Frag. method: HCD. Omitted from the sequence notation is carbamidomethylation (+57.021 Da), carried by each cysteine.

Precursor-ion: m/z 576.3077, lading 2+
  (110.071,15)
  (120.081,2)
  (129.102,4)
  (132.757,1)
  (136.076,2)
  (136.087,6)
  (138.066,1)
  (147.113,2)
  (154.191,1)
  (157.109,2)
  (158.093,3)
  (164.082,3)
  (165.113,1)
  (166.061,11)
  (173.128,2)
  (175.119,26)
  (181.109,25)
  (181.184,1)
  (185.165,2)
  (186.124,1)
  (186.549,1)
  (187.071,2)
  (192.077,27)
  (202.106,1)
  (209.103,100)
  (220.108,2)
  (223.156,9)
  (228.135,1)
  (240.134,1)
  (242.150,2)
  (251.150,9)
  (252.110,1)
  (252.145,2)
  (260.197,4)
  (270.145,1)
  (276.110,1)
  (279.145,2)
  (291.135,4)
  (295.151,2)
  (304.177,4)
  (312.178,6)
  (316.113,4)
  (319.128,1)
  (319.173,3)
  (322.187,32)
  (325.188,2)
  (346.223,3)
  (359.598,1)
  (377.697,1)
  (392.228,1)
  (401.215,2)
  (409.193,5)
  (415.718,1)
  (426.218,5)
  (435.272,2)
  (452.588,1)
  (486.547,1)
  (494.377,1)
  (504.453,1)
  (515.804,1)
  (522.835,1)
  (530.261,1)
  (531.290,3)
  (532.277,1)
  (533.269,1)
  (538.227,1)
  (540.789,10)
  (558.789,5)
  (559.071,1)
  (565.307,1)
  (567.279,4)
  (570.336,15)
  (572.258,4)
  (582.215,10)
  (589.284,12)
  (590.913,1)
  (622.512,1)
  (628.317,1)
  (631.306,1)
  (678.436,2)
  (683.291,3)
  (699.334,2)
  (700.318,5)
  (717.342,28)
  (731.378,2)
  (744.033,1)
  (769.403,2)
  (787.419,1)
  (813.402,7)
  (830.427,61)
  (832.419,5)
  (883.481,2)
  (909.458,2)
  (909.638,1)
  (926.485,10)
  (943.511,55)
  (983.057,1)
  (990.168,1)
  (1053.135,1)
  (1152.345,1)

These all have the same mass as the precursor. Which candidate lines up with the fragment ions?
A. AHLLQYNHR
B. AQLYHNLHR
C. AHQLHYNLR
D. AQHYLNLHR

A, peptide AHLLQYNHR.

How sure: high
Matched peaks: y1 = 175.119, y2 = 312.178, y3 = 426.218, y4 = 589.284, y5 = 717.342, y6 = 830.427, y6(2+) = 415.718, y7 = 943.511, y8(2+) = 540.789, b2 = 209.103, b3 = 322.187, b4 = 435.272, y1-H2O = 157.109, y1-NH3 = 158.093, y3-NH3 = 409.193, y4-NH3 = 572.258, y5-NH3 = 700.318, y6-NH3 = 813.402, y7-NH3 = 926.485, y8-NH3(2+) = 532.277, b3-H2O = 304.177, a2 = 181.109, HL-CO internal = 223.156, LQ internal = 242.150, HL internal = 251.150, NH internal = 252.110, imm H = 110.071, imm Y = 136.076